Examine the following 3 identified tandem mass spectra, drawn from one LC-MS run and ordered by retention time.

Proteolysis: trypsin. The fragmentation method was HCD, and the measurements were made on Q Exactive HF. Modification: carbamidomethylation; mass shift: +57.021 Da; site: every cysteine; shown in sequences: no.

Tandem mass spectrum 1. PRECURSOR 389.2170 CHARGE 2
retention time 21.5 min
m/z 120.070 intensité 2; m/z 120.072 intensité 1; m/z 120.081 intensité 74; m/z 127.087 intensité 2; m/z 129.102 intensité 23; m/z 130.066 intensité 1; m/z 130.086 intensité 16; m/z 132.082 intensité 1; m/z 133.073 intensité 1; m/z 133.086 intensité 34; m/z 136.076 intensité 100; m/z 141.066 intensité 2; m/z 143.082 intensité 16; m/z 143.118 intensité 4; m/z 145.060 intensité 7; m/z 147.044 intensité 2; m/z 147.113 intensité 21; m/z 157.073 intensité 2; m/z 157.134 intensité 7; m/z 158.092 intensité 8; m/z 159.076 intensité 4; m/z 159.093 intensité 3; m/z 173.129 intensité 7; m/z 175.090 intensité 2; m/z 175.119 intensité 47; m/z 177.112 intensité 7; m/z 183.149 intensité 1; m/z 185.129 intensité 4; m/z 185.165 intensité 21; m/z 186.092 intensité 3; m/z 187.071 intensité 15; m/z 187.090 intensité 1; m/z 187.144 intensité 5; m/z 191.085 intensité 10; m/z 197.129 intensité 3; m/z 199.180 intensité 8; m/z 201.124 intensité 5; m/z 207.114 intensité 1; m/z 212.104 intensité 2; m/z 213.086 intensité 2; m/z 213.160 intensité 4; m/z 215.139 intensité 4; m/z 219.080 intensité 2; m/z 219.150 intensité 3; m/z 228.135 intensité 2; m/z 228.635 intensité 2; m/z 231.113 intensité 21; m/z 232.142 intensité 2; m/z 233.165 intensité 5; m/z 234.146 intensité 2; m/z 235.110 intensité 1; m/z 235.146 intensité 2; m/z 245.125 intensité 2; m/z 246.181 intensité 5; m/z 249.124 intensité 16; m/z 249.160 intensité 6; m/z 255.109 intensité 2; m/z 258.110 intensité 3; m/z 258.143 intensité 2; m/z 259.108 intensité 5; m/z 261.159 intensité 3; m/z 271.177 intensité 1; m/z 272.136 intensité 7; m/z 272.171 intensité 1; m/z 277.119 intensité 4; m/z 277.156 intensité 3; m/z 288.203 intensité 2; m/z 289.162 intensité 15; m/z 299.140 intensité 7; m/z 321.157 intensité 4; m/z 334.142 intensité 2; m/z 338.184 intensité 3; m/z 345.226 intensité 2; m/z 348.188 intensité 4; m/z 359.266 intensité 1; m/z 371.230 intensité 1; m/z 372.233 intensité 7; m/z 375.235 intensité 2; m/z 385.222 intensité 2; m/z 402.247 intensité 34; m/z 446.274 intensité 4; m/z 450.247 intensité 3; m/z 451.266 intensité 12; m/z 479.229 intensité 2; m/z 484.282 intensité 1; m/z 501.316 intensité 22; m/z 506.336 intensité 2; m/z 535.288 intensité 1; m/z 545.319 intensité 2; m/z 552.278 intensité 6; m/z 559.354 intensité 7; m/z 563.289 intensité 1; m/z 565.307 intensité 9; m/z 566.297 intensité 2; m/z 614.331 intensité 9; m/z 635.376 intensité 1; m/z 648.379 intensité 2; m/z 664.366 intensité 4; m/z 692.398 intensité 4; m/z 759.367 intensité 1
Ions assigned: 175.12 y1 +R, 232.14 y2 +G, 345.23 y3 +I, 402.25 y4 +G, 501.32 y5 +V, 648.38 y6 +F, 277.12 b2 +EF, 158.09 y1-NH3, 385.22 y4-NH3, 259.11 b2-H2O, 249.12 a2, 348.19 a3, 228.14 GIG internal, 120.08 imm F
Peptide call: EFVGIGR - strong

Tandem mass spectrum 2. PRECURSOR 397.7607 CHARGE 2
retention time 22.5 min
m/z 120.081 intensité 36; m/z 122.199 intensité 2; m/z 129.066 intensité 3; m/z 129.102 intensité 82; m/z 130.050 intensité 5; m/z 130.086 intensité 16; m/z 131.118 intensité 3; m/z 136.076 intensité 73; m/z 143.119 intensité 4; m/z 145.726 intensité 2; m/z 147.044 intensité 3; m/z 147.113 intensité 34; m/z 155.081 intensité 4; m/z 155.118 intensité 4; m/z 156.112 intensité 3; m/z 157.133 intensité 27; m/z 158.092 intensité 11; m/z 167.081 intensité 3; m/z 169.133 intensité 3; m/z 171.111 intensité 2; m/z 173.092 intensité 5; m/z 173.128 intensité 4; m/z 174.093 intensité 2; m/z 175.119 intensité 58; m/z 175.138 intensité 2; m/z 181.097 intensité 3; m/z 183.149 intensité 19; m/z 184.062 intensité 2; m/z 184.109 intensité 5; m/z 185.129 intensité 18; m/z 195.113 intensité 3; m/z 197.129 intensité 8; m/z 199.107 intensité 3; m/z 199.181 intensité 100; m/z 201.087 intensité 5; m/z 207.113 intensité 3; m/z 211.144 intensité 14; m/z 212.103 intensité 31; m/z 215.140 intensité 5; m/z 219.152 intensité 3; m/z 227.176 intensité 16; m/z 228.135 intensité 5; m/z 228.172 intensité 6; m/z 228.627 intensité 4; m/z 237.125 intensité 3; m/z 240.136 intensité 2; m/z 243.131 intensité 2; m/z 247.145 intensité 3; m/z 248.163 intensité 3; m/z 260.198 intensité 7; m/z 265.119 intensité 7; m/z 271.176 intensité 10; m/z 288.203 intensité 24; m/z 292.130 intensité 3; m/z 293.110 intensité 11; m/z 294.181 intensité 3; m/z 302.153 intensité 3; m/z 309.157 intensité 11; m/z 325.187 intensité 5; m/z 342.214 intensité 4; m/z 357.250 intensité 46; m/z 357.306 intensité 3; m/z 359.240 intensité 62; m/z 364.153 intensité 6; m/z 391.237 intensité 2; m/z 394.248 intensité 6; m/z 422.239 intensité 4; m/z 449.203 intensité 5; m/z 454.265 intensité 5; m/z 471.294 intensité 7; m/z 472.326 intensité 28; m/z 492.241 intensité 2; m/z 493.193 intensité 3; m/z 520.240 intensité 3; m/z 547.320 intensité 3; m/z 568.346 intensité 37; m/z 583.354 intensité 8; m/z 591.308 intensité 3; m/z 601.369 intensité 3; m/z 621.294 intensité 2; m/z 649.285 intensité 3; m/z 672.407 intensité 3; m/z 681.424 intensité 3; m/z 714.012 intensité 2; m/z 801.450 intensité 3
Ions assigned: 147.11 y1 +K, 260.20 y2 +I, 357.25 y3 +P, 471.29 y4 +N, 568.35 y5 +P, 681.42 y6 +L, 227.18 b2 +IL, 129.10 y1-H2O, 130.09 y1-NH3, 454.27 y4-NH3, 199.18 a2, 309.16 PNP internal, 325.19 LPN internal, 422.24 LPNP internal
Peptide call: ILPNPIK - strong

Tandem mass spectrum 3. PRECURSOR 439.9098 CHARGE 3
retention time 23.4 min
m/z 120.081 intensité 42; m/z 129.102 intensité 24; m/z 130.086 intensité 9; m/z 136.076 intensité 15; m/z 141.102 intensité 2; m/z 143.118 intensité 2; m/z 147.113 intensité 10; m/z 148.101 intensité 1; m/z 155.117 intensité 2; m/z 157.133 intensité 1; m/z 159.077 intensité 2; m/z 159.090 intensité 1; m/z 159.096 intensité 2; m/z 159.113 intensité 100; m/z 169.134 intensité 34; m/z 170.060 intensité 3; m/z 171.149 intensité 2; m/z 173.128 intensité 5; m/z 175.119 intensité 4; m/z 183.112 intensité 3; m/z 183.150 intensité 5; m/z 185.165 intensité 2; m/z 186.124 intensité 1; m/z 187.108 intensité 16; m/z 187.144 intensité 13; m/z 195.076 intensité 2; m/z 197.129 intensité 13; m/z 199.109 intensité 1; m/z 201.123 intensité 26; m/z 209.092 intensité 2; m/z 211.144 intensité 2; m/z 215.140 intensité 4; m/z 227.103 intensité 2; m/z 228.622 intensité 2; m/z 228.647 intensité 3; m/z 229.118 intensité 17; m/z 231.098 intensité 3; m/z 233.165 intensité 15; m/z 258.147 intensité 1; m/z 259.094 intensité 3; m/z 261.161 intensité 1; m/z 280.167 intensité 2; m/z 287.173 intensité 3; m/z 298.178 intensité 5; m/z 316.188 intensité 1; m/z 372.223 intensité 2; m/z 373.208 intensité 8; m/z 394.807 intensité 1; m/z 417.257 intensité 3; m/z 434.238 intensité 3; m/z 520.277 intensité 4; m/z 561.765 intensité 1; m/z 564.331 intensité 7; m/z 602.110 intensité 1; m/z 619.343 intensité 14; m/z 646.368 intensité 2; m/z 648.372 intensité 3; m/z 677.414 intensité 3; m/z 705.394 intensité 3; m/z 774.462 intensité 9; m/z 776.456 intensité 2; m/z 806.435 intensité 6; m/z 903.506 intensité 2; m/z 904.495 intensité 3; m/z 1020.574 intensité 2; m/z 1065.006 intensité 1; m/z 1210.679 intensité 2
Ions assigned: 147.11 y1 +K, 417.26 y3 +NR, 564.33 y4 +F, 677.41 y5 +L, 774.46 y6 +P, 903.51 y7 +E, 187.11 b2 +SV, 129.10 y1-H2O, 130.09 y1-NH3, 159.11 a2, 434.24 prec-NH3(3+), 183.15 PL-CO internal, 199.11 EP-CO internal, 201.12 VE-CO internal, 209.09 EP-H2O internal, 211.14 PL internal, 227.10 EP internal, 229.12 VE internal, 231.10 EE-CO internal, 233.17 LF-CO internal, 259.09 EE internal, 261.16 LF internal, 120.08 imm F
Peptide call: SVVEEPLFNRK - strong
Looks chimeric with: VPVTITGKFPEK [z=3] - 197.13 b2, 373.21 y3, 520.28 y4, 648.37 y5, 705.39 y6, 1020.57 y9